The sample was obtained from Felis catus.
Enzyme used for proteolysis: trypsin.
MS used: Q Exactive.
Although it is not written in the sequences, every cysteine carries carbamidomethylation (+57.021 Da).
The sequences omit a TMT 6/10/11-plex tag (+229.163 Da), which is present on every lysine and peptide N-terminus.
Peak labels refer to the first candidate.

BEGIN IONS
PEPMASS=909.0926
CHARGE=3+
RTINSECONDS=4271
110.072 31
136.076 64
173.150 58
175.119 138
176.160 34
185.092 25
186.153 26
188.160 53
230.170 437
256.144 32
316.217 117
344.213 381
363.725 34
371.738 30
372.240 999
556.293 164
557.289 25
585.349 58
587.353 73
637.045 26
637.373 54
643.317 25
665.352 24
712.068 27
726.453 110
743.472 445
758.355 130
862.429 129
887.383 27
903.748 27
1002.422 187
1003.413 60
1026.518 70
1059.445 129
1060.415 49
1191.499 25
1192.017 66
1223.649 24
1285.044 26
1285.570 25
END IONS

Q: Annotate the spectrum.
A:
136.08  imm Y
175.12  y1
230.17  intact tag
316.22  a1
344.21  b1
363.73  y4-NH3(2+)
372.24  y4(2+)
556.29  b3
643.32  b4
726.45  y4-NH3
743.47  y4
758.36  b5
862.43  y12(2+)
1002.42  b7
1059.45  b8
1223.65  y8

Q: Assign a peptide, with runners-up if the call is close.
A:
  NPDSDEDGPWCYTTDPNKR (0.99)

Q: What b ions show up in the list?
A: b1, b3, b4, b5, b7 and b8.

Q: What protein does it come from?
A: Plasminogen (PLG, A0ABI7ZLQ3), residues 154 to 172.

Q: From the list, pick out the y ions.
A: y1, y4, y8 and y12.

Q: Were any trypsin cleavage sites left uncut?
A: After K18; 1 in total.